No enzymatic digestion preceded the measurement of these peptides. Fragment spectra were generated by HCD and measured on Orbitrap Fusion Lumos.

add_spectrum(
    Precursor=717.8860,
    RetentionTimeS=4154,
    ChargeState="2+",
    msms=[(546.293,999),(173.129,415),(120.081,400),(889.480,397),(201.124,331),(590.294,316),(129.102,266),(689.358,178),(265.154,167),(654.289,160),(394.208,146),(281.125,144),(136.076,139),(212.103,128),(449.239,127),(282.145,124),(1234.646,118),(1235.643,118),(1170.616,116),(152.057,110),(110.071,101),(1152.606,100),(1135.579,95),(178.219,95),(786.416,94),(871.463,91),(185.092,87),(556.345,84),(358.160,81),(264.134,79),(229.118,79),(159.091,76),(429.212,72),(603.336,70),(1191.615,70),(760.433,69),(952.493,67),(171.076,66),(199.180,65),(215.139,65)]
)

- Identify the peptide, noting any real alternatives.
  TVVKQGFEPPSFV
How sure: secure
Not ruled out: none found

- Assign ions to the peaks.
  * 120.08 = F immonium
* 173.13 = a2
* 185.09 = internal-PS
* 201.12 = b2
* 264.13 = internal-PPS-H2O
* 265.15 = y2
* 282.15 = internal-PPS
* 429.21 = internal-PPSF
* 449.24 = y4
* 546.29 = y5
* 556.35 = b5
* 760.43 = b7
* 871.46 = b8-H2O
* 889.48 = b8
* 1135.58 = y10
* 1152.61 = b11-H2O
* 1170.62 = b11
* 1234.65 = y11
* 1235.64 = y11+i

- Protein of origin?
  Gelsolin (GSN, P06396), residues 745 to 757; the same sequence is also encoded elsewhere (other genes: 1).

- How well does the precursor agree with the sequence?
  The calculated m/z is 717.8850, so the error is +1.4 ppm.

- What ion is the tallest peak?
  The ion observed at m/z 546.293 is y5. It represents the last 5 residues (PPSFV), charge 1+.

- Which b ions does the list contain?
  b2, b5, b7, b8 and b11.